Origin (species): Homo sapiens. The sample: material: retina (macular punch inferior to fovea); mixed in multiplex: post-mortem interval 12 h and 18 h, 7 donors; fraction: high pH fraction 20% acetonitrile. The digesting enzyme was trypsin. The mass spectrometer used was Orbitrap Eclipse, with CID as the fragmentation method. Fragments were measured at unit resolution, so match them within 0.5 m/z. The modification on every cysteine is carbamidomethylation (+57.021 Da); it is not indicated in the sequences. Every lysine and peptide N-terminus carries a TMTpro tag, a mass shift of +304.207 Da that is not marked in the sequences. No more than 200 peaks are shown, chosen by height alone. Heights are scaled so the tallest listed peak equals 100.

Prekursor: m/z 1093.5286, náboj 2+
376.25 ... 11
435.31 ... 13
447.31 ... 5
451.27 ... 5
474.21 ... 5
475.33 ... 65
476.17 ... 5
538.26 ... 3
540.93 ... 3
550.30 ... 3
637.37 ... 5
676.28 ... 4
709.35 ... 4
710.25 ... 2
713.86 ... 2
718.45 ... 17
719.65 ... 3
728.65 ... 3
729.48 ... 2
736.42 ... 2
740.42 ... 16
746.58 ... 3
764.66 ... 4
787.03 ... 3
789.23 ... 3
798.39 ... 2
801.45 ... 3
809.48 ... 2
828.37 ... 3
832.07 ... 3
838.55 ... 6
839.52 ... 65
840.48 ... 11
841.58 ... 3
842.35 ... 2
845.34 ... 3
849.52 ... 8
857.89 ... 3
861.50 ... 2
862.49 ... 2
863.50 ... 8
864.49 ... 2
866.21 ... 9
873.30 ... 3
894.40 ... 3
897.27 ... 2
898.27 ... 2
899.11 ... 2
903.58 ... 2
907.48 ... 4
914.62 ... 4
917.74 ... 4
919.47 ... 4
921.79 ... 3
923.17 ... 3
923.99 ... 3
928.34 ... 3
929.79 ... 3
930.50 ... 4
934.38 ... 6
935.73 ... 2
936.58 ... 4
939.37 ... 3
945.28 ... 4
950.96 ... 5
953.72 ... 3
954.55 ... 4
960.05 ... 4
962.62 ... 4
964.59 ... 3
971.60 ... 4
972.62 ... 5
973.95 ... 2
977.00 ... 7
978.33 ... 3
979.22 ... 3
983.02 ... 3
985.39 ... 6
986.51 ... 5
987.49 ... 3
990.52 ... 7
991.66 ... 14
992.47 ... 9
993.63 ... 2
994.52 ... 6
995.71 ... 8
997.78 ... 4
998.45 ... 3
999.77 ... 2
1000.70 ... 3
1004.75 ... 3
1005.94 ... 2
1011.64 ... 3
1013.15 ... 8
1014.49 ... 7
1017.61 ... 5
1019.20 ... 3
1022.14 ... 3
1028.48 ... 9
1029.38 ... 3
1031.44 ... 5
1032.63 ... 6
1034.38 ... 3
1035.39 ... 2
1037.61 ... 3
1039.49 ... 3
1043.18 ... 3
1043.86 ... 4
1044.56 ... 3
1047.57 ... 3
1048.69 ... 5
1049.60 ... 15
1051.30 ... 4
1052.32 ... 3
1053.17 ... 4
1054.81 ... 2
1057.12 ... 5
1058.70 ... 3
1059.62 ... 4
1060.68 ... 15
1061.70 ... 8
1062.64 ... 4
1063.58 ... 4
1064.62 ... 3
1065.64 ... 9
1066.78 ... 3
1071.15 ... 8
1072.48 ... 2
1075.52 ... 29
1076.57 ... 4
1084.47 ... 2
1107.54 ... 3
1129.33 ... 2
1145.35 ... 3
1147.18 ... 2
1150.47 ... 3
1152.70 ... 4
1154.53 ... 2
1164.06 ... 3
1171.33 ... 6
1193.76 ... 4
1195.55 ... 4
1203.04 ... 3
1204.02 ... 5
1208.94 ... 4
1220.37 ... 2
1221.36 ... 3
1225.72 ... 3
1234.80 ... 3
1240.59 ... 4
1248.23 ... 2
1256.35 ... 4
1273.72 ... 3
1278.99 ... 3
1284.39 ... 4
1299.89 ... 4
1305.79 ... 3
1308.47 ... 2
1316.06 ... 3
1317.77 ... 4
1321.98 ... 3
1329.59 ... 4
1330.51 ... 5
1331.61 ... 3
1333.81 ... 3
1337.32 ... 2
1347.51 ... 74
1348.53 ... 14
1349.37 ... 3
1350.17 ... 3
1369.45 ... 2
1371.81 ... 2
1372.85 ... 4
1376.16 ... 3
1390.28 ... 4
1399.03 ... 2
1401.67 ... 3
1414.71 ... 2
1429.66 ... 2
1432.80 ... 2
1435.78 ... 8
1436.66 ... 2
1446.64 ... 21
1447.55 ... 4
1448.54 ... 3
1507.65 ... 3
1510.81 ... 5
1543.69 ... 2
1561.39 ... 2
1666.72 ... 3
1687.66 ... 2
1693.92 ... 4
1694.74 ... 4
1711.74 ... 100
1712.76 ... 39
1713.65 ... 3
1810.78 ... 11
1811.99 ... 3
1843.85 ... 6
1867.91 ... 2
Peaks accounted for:
676.28 y5
1034.38 y8
1347.51 y11
1446.64 y12
1711.74 y15
1810.78 y16
376.25 b1
475.33 b2
740.42 b5
839.52 b6
936.58 b7
1037.61 b8
1152.70 b9
1510.81 b12
1867.91 b15
845.34 y6-NH3
1330.51 y11-NH3
476.17 b2 iso1
840.48 b6 iso1
1331.61 y11-NH3 iso1
1348.53 y11 iso1
1447.55 y12 iso1
1712.76 y15 iso1
Top hit: AVPPAVPTDDGWDNQNW (0.99)
Modifications: only the fixed ones
Molecular formula: C92[13C]7H141N23[15N]2O31
Theoretical neutral mass: 2185.0401 Da
Protein: ADP-ribosylation factor GTPase-activating protein 1 (ARFGAP1, Q8N6T3)
Taxon: Homo sapiens
Neutral mass: 2185.043 Da
Stretches of unproven order: P3-A5, D10-W12, D13-Q15, N16-W17